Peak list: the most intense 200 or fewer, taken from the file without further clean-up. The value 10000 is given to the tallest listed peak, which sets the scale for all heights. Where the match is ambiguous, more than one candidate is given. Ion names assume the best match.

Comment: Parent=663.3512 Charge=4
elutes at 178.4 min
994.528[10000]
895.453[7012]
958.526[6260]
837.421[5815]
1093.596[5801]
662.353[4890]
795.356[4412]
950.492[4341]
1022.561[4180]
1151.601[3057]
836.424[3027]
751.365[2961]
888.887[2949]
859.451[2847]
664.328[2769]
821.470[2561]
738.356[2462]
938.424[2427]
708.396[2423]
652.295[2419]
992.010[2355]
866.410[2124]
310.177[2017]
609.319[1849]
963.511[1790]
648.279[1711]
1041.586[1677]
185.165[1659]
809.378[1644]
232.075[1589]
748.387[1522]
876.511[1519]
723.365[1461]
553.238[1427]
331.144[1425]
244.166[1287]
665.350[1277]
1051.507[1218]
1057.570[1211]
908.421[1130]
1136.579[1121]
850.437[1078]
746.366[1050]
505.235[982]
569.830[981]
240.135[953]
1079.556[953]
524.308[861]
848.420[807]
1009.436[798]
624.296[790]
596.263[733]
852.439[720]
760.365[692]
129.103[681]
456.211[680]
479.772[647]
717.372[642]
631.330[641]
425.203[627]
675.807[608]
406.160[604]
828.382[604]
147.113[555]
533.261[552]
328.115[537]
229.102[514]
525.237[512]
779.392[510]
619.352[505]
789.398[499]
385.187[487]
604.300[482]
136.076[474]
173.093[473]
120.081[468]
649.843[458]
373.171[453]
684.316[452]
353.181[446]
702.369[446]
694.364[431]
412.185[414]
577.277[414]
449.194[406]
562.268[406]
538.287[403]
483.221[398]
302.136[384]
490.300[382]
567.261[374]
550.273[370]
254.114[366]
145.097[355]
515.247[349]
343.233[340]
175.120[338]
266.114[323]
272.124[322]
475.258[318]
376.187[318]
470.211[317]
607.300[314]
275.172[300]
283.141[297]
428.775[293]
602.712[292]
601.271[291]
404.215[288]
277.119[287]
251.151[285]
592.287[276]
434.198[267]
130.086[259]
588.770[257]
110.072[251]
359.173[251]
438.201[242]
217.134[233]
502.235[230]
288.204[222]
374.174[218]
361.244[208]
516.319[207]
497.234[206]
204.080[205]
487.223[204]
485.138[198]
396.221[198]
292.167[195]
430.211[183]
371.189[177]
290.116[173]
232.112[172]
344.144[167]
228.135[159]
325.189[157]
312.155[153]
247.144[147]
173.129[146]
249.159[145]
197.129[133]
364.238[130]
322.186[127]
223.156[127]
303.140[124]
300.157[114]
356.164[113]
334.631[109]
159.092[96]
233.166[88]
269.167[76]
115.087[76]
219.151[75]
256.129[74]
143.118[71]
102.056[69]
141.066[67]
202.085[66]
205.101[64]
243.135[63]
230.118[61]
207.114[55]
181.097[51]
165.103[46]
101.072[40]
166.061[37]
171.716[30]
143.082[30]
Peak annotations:
- y1, 147.113
- y2, 310.177
- y3, 425.203
- y4, 538.287
- y5, 609.319
- y6, 708.396
- y7, 821.470
- y8, 958.526
- y8++, 479.772
- y10+++, 396.221
- y12++, 694.364
- y18++, 992.010
- b9, 950.492
- y1-H2O, 129.103
- y1-NH3, 130.086
- y2-H2O, 292.167
- y5-NH3, 592.287
- b7-NH3, 748.387
- a2, 185.165
- internal AEA-H2O, 254.114
- internal AEA, 272.124
- internal PNA, 283.141
- internal AID, 300.157
- internal PDD, 328.115
- internal PNAE, 412.185
- internal PDDK, 456.211
- internal PNAEA, 483.221
- imm(E), 102.056
- imm(H), 110.072
- imm(Y), 136.076
Likeliest peptide: VLPDDKPNAEAINSDLHLVAIDYK [99%]
Modified residues: none | Molecular formula: C118H188N30O39 | Theoretical neutral mass: 2649.3650 Da | Precursor error: +4.0 ppm | Explained intensity: 21% | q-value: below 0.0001 | Order taken from the database: V1-K6, P7-A9, E10-I12, N13-S14, D15-L16
Further peaks fit a co-eluting peptide: AC[Carbamidomethyl]VVFEEFVPK, charge 2, m/z 662.84; its peaks: b2 232.075, y2 244.166, b3 331.144, y3 343.233, b4 430.211, y4 490.300, b5 577.277, y7 895.453, y8 994.528, y9 1093.596

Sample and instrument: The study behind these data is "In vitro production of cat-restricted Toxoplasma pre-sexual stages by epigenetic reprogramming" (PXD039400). The study covers Homo sapiens and Toxoplasma gondii RH. Recorded for this sample: strain: RH AP2XII-1 mAID / AP2XI-2 mAID; material: infected human foreskin fibroblast cells; genotype: AP2XII-1 and AP2XI-2 conditional double knockdown (auxin-inducible degron); treatment: indole-3-acetic acid (AP2 depletion); time: 48 h; medium: DMEM with 10% fetal bovine serum. Protein digestion was performed with trypsin. MS/MS acquired on Q Exactive HF.